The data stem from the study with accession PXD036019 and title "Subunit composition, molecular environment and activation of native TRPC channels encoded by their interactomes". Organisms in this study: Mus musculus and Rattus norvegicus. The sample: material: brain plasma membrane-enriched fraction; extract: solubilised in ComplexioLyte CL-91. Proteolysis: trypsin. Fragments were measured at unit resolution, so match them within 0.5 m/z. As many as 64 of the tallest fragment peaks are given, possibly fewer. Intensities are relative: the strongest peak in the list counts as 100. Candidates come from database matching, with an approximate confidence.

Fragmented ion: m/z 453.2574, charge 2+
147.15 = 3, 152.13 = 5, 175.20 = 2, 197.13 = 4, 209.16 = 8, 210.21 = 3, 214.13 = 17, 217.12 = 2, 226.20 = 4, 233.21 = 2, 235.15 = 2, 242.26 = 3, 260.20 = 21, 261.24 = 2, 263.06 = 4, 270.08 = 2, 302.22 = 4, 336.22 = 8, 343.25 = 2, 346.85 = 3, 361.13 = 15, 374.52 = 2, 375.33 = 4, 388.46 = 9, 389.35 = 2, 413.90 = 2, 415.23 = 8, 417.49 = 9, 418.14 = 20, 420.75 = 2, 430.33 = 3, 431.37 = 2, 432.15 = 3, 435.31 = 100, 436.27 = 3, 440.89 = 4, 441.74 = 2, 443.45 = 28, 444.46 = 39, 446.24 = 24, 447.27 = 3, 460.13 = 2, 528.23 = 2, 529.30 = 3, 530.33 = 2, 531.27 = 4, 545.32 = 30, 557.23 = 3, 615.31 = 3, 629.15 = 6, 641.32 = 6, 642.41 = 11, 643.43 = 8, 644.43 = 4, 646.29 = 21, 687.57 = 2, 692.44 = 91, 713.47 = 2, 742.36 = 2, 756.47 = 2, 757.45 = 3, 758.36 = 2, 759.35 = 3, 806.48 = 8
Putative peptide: VNFVADIK
Reliability: high
Modifications: none
Elemental formula: C42H68N10O12
Intensity explained: 48%
Neutral mass: 904.500 Da
Ions assigned: 147.15: y1, 197.13: b2-NH3, 214.13: b2, 242.26: y2-H2O, 260.20: y2, 343.25: b3-H2O, 361.13: b3, 375.33: y3, 444.46: prec-H2O++, 446.24: y4, 447.27: y4 13C, 531.27: b5, 545.32: y5, 646.29: b6, 692.44: y6, 742.36: b7-NH3, 759.35: b7, 806.48: y7